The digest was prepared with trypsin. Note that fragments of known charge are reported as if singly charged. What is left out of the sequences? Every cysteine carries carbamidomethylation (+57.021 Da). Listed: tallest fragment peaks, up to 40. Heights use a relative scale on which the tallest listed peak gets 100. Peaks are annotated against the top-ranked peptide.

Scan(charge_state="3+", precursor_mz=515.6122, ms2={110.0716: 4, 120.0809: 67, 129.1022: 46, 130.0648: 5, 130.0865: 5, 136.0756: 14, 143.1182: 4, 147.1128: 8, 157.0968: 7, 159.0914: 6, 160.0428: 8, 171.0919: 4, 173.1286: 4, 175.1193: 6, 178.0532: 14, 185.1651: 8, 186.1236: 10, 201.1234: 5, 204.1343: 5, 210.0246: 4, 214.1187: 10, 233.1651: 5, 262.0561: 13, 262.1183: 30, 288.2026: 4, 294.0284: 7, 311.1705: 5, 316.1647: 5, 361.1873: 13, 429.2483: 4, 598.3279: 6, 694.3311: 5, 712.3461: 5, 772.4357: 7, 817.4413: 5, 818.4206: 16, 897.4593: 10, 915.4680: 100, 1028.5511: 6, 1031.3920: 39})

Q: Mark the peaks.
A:
mz,ion
915.4680,y9
120.0809,imm F
129.1022,a2
262.1183,int. FN
818.4206,y8
136.0756,imm Y
361.1873,int. VFN
186.1236,y2-H2O
897.4593,y9-H2O
214.1187,int. NV
147.1128,y1
157.0968,b2
598.3279,y6
1028.5511,y10
204.1343,y2
130.0865,y1-NH3
201.1234,int. TV
173.1286,int. TV-CO
110.0716,imm H

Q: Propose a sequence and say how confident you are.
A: GVFNVLPGYGHTVGK - 0.99

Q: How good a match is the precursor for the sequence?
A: The calculated m/z equals 515.6122; accordingly, the error equals 0.0 ppm.

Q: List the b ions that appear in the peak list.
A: b2.

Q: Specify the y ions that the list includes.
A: y1, y2, y6, y8, y9 and y10.